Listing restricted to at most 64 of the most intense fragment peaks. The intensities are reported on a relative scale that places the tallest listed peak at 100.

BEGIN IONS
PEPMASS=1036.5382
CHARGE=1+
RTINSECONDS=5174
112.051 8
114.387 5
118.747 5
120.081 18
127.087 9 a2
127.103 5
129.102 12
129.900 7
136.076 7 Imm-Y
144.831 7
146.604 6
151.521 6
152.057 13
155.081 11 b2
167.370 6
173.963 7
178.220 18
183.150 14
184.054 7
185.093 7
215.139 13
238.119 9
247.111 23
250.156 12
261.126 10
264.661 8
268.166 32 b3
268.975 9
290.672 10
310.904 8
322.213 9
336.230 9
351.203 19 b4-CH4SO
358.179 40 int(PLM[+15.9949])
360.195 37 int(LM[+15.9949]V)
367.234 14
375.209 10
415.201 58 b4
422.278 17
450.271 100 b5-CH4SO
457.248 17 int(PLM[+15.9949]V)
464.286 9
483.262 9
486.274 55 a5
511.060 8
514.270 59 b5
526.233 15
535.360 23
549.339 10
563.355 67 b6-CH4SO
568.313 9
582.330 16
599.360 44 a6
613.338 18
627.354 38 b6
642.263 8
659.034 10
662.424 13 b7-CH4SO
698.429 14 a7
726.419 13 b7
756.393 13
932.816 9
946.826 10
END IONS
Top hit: GPLM[+15.9949]VIVEY
Est. probability: 99%
Mods: oxidation on M4
Formula: C48H77N9O14S
Calculated monoisotopic mass: 1035.5311 Da
Precursor error: -0.1 ppm
Backbone bonds with an ion: 6 of 8
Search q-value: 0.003
Protein: Vascular endothelial growth factor receptor 1 (FLT1, P17948)
Taxon: Homo sapiens
Stretches of unproven order: G1-P2, E8-Y9

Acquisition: Biological source: Homo sapiens. The sample: extract: HLA-I bound peptides (immunoprecipitation). Peptides analyzed as is, no protease digest. Spectra from Orbitrap Fusion Lumos, fragmentation method HCD.